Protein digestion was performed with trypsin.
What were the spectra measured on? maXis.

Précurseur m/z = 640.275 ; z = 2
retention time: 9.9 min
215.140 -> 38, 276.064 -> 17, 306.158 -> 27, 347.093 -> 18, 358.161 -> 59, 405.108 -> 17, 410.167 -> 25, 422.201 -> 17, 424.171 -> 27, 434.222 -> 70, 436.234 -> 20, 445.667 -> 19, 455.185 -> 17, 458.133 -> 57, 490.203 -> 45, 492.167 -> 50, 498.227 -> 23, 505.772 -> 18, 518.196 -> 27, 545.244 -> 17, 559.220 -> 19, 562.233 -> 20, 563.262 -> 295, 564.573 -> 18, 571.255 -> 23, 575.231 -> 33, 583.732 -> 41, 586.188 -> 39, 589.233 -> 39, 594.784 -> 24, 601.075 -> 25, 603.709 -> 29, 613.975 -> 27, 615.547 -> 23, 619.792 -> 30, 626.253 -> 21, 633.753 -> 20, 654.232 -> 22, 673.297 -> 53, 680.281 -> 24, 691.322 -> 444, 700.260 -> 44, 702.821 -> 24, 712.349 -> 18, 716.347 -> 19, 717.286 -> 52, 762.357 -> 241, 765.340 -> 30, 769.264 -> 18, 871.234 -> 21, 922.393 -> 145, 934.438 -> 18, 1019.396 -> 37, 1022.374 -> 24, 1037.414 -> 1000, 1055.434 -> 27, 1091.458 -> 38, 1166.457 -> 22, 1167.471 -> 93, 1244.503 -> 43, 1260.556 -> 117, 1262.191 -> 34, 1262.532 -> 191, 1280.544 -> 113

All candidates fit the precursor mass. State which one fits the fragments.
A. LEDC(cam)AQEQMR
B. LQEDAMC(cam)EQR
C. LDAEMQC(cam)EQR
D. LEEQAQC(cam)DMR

Choose A, LEDC(cam)AQEQMR.

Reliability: confident
Marked peaks: 215.140 = a2, 276.064 = int DC(cam), 306.158 = y2, 358.161 = b3, 405.108 = int EDC(cam), 434.222 = y3, 518.196 = b4, 545.244 = y4-H2O, 563.262 = y4, 583.732 = y9^2, 589.233 = b5, 691.322 = y5, 700.260 = b6-NH3, 717.286 = b6, 762.357 = y6, 922.393 = y7, 1019.396 = y8-H2O, 1037.414 = y8, 1166.457 = y9